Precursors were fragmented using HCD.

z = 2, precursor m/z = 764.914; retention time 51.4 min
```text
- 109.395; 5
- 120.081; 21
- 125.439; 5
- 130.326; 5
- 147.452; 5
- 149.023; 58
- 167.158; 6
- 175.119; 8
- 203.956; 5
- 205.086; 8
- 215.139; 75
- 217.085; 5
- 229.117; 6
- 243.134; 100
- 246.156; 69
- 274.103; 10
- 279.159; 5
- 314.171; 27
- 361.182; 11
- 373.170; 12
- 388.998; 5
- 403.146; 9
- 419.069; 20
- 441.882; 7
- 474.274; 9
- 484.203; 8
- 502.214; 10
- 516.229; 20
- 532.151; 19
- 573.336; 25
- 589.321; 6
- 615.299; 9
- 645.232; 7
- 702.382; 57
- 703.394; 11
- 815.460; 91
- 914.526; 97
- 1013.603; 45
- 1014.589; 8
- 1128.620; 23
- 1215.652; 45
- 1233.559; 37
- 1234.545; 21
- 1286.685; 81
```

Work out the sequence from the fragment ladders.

The precursor has m/z 764.914 and charge 2+, which gives a neutral mass of 1527.813 Da.

y series, C-terminal end first, starting from the mass of water plus a proton (19.018):
y1 175.119: +156.101 = R
y2 246.156: +71.037 = A
y3 361.182: +115.026 = D
y4 474.274: +113.092 = L/I
y5 573.336: +99.062 = V
y6 702.382: +129.046 = E
y7 815.460: +113.078 = L/I
y8 914.526: +99.066 = V
y9 1013.603: +99.077 = V
y10 1128.620: +115.017 = D
y11 1215.652: +87.032 = S
y12 1286.685: +71.033 = A
From: last y ion; to: whole peptide (MH+); difference: 242.14 = possibly E + L/I, or K + N (order not shown)

Series: b; read from: N-terminus; start: a proton (1.007):
b2 243.134: +242.127 = possibly E + L/I, or K + N (order not shown)
b3 314.171: +71.037 = A
b5 516.229: +202.058 = possibly A + M, or D + S (order not shown)
b6 615.299: +99.070 = V

Sequence with mass gaps: <242.127>ASDVVLEVLDAR. Each L may be isoleucine.

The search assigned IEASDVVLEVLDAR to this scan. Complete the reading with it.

- IE: calculated 242.127, observed 242.127
The whole peptide comes to 1527.814 Da, against 1527.813 measured.

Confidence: 0.99
Ions assigned: 243.134 b2 | 914.526 y8 | 815.460 y7 | 1286.685 y12 | 215.139 a2 | 246.156 y2 | 702.382 y6 | 1013.603 y9 | 1215.652 y11 | 314.171 b3 | 573.336 y5 | 1128.620 y10 | 516.229 b5 | 373.170 internal ASDV | 361.182 y3 | 274.103 internal ASD | 615.299 b6 | 474.274 y4 | 403.146 internal EASD | 175.119 y1 | 229.117 internal EV